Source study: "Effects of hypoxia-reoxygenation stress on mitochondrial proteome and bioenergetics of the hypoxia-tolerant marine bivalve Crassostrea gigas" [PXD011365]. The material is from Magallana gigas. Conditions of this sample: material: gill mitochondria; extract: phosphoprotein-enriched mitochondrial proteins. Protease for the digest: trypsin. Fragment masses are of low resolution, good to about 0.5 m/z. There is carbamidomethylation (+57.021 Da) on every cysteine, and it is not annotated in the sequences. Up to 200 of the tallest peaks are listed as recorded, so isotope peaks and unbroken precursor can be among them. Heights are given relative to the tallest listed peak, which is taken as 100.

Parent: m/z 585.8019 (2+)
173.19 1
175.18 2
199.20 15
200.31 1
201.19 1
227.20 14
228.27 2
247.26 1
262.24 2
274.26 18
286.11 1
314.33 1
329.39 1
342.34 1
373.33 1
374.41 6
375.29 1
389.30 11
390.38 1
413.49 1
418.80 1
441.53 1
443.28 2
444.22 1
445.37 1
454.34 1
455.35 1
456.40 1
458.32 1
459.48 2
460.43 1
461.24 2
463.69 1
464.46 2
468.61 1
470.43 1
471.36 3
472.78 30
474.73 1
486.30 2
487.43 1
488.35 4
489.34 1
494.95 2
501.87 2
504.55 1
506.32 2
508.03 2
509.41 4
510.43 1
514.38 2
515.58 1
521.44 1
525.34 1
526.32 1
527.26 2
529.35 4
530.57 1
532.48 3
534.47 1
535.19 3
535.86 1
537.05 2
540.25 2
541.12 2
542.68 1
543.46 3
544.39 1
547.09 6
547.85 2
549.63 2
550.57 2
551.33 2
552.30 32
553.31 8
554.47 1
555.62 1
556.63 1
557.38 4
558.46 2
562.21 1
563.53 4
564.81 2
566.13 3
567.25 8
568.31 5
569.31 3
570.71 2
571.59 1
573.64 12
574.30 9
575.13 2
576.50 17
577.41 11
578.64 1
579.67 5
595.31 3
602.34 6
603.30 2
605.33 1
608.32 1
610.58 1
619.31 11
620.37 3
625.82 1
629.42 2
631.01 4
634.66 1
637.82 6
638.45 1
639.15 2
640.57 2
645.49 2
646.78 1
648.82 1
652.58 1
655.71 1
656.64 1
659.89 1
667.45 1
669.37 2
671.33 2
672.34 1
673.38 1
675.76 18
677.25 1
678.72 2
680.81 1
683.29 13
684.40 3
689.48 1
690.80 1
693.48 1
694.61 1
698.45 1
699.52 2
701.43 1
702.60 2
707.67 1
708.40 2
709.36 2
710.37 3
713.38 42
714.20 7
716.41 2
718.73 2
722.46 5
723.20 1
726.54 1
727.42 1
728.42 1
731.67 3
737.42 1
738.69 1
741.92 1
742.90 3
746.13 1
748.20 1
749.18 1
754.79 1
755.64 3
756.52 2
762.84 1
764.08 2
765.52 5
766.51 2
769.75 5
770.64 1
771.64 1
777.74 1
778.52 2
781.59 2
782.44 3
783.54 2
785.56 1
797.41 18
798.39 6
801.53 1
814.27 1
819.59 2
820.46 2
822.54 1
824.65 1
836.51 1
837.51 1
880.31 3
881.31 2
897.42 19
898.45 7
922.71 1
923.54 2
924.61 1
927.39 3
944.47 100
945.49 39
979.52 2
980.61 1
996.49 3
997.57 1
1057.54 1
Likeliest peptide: LIFNMYDVR (0.99)
Mods: none
Precursor error: -0.9 ppm
Intensity explained: 49%
Bonds covered: 7 of 8
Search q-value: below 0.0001
Stretches of unproven order: none
Explained peaks: 175.18 y(1), 274.26 y(2), 389.30 y(3), 552.30 y(4), 683.29 y(5), 797.41 y(6), 944.47 y(7), 472.78 y(7)(2+), 227.20 b(2), 374.41 b(3), 488.35 b(4), 619.31 b(5), 782.44 b(6), 897.42 b(7), 996.49 b(8), 927.39 y(7)-NH3, 471.36 b(4)-NH3, 602.34 b(5)-NH3, 199.20 a(2), 375.29 b(3) M+1, 390.38 y(3) M+1, 489.34 b(4) M+1, 553.31 y(4) M+1, 603.30 b(5)-NH3 M+1, 620.37 b(5) M+1, 684.40 y(5) M+1, 783.54 b(6) M+1, 798.39 y(6) M+1, 898.45 b(7) M+1, 945.49 y(7) M+1, 997.57 b(8) M+1